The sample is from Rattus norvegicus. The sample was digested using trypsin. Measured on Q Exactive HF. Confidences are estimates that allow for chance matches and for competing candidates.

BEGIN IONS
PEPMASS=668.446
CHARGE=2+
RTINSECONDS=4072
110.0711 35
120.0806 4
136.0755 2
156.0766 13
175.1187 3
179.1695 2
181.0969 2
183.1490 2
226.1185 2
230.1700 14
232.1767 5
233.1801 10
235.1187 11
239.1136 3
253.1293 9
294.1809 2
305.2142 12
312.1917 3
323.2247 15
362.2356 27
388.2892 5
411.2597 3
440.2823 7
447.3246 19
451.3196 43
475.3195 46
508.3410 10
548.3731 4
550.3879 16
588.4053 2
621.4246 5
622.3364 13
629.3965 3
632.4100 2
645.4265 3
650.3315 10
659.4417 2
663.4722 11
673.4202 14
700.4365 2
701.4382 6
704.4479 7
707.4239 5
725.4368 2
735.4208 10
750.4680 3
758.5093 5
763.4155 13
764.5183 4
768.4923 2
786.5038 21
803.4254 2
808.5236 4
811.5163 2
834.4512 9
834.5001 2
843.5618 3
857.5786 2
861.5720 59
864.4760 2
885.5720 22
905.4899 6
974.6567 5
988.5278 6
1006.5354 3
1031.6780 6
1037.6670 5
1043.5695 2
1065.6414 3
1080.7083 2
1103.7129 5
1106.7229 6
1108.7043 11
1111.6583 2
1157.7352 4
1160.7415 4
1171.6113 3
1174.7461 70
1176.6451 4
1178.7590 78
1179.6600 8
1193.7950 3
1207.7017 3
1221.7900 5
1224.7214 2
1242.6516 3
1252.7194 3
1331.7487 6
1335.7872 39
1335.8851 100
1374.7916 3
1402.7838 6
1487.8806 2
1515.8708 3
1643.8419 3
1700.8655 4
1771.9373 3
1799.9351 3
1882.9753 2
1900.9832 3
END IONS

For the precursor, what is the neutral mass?
1334.877 Da, i.e. (m/z − 1.00728) × 2.

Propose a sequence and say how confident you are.
(tmtpro)-GLPTLVK(tmtpro) (99%)

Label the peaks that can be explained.
294.1809 internal LPT-H2O
305.2142 tag ion
312.1917 internal LPT
362.2356 b1
411.2597 internal PTLV
447.3246 a2
451.3196 y1
475.3195 b2
550.3879 y2
645.4265 a4
659.4417 prec-H2O 2+
663.4722 y3
673.4202 b4
758.5093 a5
764.5183 y4
768.4923 b5-H2O
786.5038 b5
843.5618 y5-H2O
857.5786 a6
861.5720 y5
885.5720 b6
974.6567 y6
1335.8851 prec